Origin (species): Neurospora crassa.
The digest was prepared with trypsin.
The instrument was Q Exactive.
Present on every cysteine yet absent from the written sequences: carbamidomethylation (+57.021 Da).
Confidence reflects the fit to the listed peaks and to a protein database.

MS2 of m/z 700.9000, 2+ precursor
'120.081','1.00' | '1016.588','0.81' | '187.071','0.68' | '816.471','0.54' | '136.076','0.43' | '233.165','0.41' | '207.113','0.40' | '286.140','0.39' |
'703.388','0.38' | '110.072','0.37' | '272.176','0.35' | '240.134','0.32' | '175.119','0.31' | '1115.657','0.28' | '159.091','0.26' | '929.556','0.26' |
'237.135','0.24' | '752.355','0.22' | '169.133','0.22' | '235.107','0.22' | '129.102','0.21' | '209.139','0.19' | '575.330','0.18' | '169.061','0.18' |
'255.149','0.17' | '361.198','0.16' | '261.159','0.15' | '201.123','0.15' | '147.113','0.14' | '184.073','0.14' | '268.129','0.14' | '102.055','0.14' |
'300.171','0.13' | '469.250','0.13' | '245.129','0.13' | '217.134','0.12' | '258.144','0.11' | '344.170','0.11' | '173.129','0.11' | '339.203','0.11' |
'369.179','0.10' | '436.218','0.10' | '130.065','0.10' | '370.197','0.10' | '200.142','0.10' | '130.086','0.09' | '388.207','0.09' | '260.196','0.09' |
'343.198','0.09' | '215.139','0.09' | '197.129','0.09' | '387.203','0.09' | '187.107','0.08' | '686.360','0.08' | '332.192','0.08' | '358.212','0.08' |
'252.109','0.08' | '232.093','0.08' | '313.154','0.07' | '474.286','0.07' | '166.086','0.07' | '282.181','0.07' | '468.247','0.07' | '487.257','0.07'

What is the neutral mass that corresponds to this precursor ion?
The m/z less the proton mass (1.00728), all multiplied by 2, is 1399.785 Da.

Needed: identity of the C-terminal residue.
The residue is arginine (R).

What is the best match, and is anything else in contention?
EGVVSLIQTIWR (0.99)

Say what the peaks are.
a1 = 102.055, immonium W = 159.091, b2-H2O = 169.061, y1 = 175.119, b2 = 187.071, a3 = 258.144, b3-H2O = 268.129, b3 = 286.140, int. IQT = 343.198, y2-NH3 = 344.170, y2 = 361.198, y3 = 474.286, y4 = 575.330, y5-NH3 = 686.360, y5 = 703.388, y6 = 816.471, y7 = 929.556, y8 = 1016.588, y9 = 1115.657

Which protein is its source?
Mitochondrial carrier (NCU01568, Q1K4X1), residues 267 to 278.

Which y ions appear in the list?
y1, y2, y3, y4, y5, y6, y7, y8 and y9.